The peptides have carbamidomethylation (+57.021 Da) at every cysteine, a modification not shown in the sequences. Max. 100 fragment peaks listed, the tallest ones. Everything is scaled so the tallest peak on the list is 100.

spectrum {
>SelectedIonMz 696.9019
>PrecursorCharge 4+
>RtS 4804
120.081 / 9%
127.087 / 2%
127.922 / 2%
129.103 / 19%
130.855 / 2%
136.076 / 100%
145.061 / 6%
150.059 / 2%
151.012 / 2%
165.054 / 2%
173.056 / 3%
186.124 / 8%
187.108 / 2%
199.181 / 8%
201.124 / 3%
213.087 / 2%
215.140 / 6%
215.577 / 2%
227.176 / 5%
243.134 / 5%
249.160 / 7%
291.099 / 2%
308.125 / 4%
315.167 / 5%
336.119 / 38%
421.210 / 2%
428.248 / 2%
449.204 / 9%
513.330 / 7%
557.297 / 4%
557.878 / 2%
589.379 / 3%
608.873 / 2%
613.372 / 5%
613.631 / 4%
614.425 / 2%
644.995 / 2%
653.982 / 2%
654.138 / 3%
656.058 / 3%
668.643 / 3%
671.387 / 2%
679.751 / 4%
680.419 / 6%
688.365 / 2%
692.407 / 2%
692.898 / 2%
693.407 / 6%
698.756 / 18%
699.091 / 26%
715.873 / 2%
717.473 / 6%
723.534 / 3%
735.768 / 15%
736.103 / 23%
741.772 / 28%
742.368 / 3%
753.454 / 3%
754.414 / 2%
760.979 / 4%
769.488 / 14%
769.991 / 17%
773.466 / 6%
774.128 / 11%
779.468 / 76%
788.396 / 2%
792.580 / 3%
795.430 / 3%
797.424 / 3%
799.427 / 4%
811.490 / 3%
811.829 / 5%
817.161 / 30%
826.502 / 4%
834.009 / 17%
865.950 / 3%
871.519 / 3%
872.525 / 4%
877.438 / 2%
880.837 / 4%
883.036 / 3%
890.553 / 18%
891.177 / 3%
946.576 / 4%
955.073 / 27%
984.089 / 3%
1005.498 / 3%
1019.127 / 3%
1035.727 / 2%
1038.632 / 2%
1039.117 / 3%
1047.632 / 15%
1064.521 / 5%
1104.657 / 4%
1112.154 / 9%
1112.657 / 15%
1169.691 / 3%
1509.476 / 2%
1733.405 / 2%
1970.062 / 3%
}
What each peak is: {"y5": 589.379, "y6 +K": 717.473, "y9 2+ +RKI": 557.878, "y10 2+ +L": 614.425, "y12 2+ +FY": 769.488, "y12 3+": 513.330, "y13 2+ +E": 834.009, "y14 2+ +L": 890.553, "y15 2+ +E": 955.073, "y16 2+ +K": 1019.127, "y16 3+": 679.751, "y17 2+ +G": 1047.632, "y17 3+": 698.756, "y18 2+ +E": 1112.154, "y18 3+": 741.772, "y19 3+ +L": 779.468, "y20 3+ +I": 817.161, "y21 3+ +Y": 871.519, "b2 +DG": 173.056, "b3 +Y": 336.119, "b4 +I": 449.204, "b9": 1005.498, "y1-H2O": 129.103, "y2-NH3": 201.124, "y12-NH3 2+": 760.979, "y17-H2O 2+": 1038.632, "y17-NH3 2+": 1039.117, "a2": 145.061, "a3": 308.125, "a4": 421.210, "GK internal": 186.124, "IL-CO internal": 199.181, "LE-CO internal": 215.140, "IL internal": 227.176, "LE internal": 243.134, "EGK internal": 315.167, "LEGK internal": 428.248, "immonium F": 120.081, "immonium Y": 136.076, "y17 3+ 13C": 699.091, "y12 2+ 13C": 769.991, "y18 2+ 13C": 1112.657}
Putative peptide: DGYILEGKELEFYLRKIKSKRAK, 0.99
PTMs: none
Chemical formula: C128H210N34O35
Monoisotopic mass: 2783.5698 Da
Precursor error: +3.1 ppm
Explained intensity: 73%
Backbone bonds with an ion: 14 of 22
Protein: 40S ribosomal protein S8 (LOC113492881, A0A7E5VDL2)
Measured neutral mass: 2783.578 Da
Order not fixed by the main ion series: D1-G2, F12-Y13, R15-I17, S19-K23

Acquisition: Sample organism: Trichoplusia ni. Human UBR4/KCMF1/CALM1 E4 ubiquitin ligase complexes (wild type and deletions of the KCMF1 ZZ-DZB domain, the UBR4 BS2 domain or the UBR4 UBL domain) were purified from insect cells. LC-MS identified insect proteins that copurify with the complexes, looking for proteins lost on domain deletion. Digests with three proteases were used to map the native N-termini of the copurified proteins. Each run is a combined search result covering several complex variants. The sample: strain: High Five cells; material: purified recombinant human UBR4/KCMF1/CALM1 complex with copurified insect proteins; extract: HisTrap affinity and size-exclusion purification. The proteins were cleaved with Asp-N. Instrument = Orbitrap Exploris 480; fragmentation = HCD.